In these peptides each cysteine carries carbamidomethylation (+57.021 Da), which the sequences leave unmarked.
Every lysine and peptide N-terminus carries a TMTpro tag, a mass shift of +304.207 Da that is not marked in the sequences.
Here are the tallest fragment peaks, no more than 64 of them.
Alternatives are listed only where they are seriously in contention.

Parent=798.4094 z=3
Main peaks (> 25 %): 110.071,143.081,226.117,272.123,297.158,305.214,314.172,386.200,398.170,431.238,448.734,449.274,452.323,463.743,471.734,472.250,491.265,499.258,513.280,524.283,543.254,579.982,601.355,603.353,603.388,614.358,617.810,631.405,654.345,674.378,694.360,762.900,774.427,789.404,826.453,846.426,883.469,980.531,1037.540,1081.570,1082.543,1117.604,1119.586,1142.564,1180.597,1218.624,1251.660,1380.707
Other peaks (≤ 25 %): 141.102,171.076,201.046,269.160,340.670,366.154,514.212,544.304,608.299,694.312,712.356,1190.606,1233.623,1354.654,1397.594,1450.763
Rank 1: GSPGADGPAGAP(+15.99)GTPGPQGIAGQR (prob. 0.70)
Precursor neutral mass: 2392.206 Da
Interpreted peaks: 226.117 (PGA internal); 272.123 (P(+15.99)GT internal); 297.158 (PAGA internal); 305.214 (tag ion); 398.170 (PGADG internal); 431.238 (y4); 449.274 (b2); 524.283 (PQGIAG internal); 603.353 (b4); 617.810 (y13-NH3^2+); 674.378 (b5); 789.404 (b6); 826.453 (y8); 846.426 (b7); 883.469 (y9); 980.531 (y10); 1081.570 (y11); 1142.564 (b11); 1233.623 (y13-H2O); 1251.660 (y13); 1450.763 (y16)

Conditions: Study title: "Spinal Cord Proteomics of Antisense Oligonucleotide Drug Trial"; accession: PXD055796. The sample was taken from Homo sapiens. Post-mortem spinal cord tissue from C9orf72 ALS patients treated with the antisense oligonucleotide BIIB078, untreated C9orf72 ALS cases and controls was profiled by global proteomics to assess target engagement and proteome changes. Samples were TMT-multiplexed in two batches, each fractionated offline by high-pH reversed-phase chromatography. Sample details: run type: fraction series; material: spinal cord tissue; extract: high-pH reversed-phase peptide fraction; fraction: 57. The sample was digested using trypsin. Instrument: Orbitrap Astral; fragmentation: HCD.